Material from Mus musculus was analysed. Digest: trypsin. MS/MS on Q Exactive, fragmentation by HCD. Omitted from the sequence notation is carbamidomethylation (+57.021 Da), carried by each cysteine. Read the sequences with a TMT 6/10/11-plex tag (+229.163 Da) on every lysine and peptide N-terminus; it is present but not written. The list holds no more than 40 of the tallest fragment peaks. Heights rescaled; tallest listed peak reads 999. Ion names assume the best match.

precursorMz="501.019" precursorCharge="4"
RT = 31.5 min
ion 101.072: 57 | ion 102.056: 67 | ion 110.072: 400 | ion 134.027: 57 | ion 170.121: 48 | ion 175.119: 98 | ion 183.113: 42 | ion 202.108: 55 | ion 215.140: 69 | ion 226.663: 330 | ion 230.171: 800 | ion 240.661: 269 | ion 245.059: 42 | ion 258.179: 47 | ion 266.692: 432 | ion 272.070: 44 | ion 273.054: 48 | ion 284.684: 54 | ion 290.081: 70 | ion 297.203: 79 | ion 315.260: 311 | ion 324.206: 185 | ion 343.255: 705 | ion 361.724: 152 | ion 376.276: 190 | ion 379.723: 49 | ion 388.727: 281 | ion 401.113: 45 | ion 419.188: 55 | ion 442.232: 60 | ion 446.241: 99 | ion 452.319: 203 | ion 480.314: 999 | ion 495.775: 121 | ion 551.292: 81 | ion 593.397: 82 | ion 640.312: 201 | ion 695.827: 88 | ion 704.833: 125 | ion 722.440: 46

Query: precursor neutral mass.
By the relation M = (m/z − 1.00728) × 4, M is 2000.047 Da.

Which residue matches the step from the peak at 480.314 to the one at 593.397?
The observed gap, 113.083, agrees with the residue mass of leucine or isoleucine (L/I), 113.084.

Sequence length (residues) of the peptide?
The peptide is 12 residues long.

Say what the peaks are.
y1 +K = 376.276, y2^2 +R = 266.692, y3^2 +D = 324.206, y4^2 +E = 388.727, y5^2 +D = 446.241, y6^2 +V = 495.775, y8^2 +CQ[Deamidated] = 640.312, y9^2 +E = 704.833, b1 +I = 343.255, b2 +H = 480.314, b2^2 = 240.661, b3 +L = 593.397, b3^2 = 297.203, b4 +E = 722.440, b4^2 = 361.724, y2-17^2 = 258.179, y4-18^2 = 379.723, y7-18^2 = 551.292, y9-18^2 = 695.827, a1 = 315.260, a2 = 452.319, int(EC-18) = 272.070, int(EC) = 290.081, immonium E = 102.056, immonium H = 110.072, whole tag = 230.171

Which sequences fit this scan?
IHLECQ[Deamidated]VDEDRK
Certainty: secure

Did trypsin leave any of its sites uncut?
1 in total, after R11.